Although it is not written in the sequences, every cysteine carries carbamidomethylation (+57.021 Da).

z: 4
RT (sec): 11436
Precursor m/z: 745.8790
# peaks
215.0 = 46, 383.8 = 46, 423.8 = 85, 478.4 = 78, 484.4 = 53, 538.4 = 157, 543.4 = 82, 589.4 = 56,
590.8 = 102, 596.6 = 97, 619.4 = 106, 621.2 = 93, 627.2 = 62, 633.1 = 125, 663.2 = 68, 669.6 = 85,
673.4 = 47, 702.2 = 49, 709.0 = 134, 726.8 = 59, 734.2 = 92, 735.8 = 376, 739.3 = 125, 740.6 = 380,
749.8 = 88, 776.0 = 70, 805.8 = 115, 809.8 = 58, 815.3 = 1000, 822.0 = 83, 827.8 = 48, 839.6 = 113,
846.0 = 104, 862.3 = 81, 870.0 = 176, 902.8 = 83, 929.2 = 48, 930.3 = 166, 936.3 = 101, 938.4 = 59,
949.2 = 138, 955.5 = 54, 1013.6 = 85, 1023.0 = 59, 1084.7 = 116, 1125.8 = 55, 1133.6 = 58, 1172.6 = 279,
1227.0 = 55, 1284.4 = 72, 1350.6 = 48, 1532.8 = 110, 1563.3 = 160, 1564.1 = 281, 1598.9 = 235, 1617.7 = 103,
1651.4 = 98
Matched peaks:
m/z 538.4: y4
m/z 383.8: y6++
m/z 938.4: y8
m/z 949.2: y18++
m/z 633.1: y18+++
m/z 1013.6: y19++
m/z 955.5: b7
m/z 478.4: b7++
m/z 1084.7: b8
m/z 669.6: b11++
m/z 929.2: b16++
m/z 739.3: b20+++
m/z 1172.6: b21++
m/z 815.3: b22+++
m/z 936.3: b25+++
m/z 619.4: y5-H2O
Ranking:
- WLYHEILEPGVLVHVAEGGDEVYTVR - 99%
Modifications: none
Intensity explained: 37%
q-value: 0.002
From protein: Sulfite reductase, dissimilatory-type, subunit beta (dsrB, A0A975GFU4)
Residues: 41-66
Taxon: Desulfonema limicola

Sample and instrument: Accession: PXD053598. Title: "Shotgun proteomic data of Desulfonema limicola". The sample derives from Desulfonema limicola str. Jadebusen. The sample: strain: Jadebusen; material: cells; extract: whole-cell urea/thiourea lysate, tryptic in-solution digest (shotgun). The proteins had been digested by trypsin. MS instrument: Bruker Daltonics amaZon series. Fragments were measured at unit resolution, so match them within 0.5 m/z.